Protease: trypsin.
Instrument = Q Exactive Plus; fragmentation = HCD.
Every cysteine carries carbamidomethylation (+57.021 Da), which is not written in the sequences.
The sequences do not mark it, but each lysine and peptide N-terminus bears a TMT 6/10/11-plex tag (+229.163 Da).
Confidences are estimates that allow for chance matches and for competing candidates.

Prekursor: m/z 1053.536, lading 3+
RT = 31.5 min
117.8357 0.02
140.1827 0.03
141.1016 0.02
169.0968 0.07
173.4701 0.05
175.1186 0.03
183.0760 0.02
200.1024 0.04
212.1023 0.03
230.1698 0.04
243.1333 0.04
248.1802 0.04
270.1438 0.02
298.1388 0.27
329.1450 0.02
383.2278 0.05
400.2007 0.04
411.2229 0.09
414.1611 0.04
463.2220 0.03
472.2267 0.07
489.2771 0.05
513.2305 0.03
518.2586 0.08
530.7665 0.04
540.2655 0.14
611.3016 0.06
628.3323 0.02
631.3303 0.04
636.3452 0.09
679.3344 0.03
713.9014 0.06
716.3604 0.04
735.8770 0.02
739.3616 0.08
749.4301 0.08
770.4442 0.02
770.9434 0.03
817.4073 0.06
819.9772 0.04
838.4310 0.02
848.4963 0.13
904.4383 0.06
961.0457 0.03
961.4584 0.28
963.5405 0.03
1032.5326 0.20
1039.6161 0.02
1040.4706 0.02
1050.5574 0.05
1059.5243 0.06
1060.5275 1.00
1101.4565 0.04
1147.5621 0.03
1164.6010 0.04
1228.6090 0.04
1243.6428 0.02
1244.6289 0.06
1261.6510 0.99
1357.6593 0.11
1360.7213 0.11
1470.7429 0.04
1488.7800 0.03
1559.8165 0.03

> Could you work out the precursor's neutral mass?
3157.586 Da [(m/z − 1.00728) × 3].

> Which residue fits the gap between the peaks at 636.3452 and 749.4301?
Gap 113.0849: leucine or isoleucine (L/I), residue mass 113.0841.

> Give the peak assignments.
175.1186 → y1 +R
489.2771 → y4 +SNI
636.3452 → y5 +F
749.4301 → y6 +I
848.4963 → y7 +V
1050.5574 → y9 +SN[Deamidated]
1164.6010 → y10 +N
1261.6510 → y11 +P
631.3303 → y11^2+
1360.7213 → y12 +V
1488.7800 → y13 +Q
1559.8165 → y14 +A
518.2586 → b3 +GAC
716.3604 → b5 +PT
817.4073 → b6 +T
904.4383 → b7 +S
961.4584 → b8 +G
1060.5275 → b9 +V
1228.6090 → b11 +PA
1357.6593 → b12 +E
1470.7429 → b13 +I
1147.5621 → y10-17
1243.6428 → y11-18
1244.6289 → y11-17
1032.5326 → a9
141.1016 → int(PA-28)
169.0968 → int(PA)
200.1024 → int(AQ)
212.1023 → int(PN)
243.1333 → int(EI)
298.1388 → int(PAE)
329.1450 → int(EAQ)
411.2229 → int(PAEI)
414.1611 → int(PNSN[Deamidated])
513.2305 → int(PNSN[Deamidated]V)
540.2655 → int(PAEIE)
611.3016 → int(PAEIEA)
230.1698 → whole tag

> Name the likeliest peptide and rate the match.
{"GACPTTSGVPAEIEAQVPNSN[Deamidated]VIFSNIR": "high, 99%"}